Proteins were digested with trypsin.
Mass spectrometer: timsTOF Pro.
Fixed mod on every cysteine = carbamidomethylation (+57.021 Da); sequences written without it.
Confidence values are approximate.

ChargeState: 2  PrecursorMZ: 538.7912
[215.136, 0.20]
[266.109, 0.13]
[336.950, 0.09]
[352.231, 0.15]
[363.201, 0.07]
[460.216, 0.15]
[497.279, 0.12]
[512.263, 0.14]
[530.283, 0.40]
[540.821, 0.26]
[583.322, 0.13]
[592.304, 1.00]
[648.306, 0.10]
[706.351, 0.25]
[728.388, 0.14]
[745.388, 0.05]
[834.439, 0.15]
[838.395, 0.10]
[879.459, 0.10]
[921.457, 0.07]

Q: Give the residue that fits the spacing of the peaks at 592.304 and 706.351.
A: A difference of 114.047 is observed; it matches asparagine (N), residue mass 114.043.

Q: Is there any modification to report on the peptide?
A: No, none.

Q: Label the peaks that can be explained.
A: 592.304 y5; 530.283 parent-17^2+; 706.351 y6; 215.136 a2; 834.439 y7; 745.388 b6

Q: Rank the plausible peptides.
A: EIKNPYQGK
Chance of being right: 99%

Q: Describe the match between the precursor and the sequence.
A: The calculated m/z equals 538.7904; accordingly, the error equals +1.5 ppm.

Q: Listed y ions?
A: y5, y6 and y7.